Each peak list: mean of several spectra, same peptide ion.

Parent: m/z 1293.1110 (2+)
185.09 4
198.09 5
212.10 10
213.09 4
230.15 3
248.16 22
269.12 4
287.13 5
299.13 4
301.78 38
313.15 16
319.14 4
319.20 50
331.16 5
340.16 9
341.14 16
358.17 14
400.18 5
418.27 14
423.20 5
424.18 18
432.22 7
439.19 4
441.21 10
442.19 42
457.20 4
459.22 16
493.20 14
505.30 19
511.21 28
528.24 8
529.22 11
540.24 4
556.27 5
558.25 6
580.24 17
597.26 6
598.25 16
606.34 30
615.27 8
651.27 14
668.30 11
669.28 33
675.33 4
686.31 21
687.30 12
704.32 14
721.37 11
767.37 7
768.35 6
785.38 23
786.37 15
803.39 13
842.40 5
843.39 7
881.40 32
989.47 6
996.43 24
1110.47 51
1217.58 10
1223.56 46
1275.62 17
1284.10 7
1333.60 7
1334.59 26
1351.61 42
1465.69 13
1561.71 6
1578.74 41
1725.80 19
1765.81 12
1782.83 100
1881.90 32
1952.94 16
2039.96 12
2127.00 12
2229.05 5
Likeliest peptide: QTGATSSAVGFNIQLNDC[+57.0215]DTSVATK (prob. 0.99)
Modified residues: carbamidomethylation on C18 | Calculated mass: 2584.2075 Da | Intensity explained: 75%
Labelled peaks:
m/z 212.10: b2-H2O
m/z 213.09: b2-NH3
m/z 230.15: y2-H2O
m/z 248.16: y2
m/z 269.12: b3-H2O
m/z 287.13: b3
m/z 319.14: int GFN
m/z 319.20: y3
m/z 331.16: int TGAT
m/z 340.16: b4-H2O
m/z 341.14: b4-NH3
m/z 358.17: b4
m/z 418.27: y4
m/z 432.22: int GFNI
m/z 441.21: b5-H2O
m/z 442.19: b5-NH3
m/z 459.22: b5
m/z 505.30: y5
m/z 528.24: b6-H2O
m/z 529.22: b6-NH3
m/z 606.34: y6
m/z 615.27: b7-H2O
m/z 686.31: b8-H2O
m/z 687.30: b8-NH3
m/z 704.32: b8
m/z 721.37: y7
m/z 785.38: b9-H2O
m/z 786.37: b9-NH3
m/z 803.39: b9
m/z 842.40: b10-H2O
m/z 843.39: b10-NH3
m/z 881.40: y8
m/z 989.47: b11-H2O
m/z 996.43: y9
m/z 1110.47: y10
m/z 1217.58: b13-NH3
m/z 1223.56: y11
m/z 1284.10: p-H2O^2
m/z 1333.60: y12-H2O
m/z 1334.59: y12-NH3
m/z 1351.61: y12
m/z 1561.71: y14-NH3
m/z 1578.74: y14
m/z 1725.80: y15
m/z 1765.81: y16-NH3
m/z 1782.83: y16
m/z 1881.90: y17
m/z 1952.94: y18
m/z 2039.96: y19
m/z 2127.00: y20

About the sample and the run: Derived from Escherichia coli. The fragmentation method was HCD.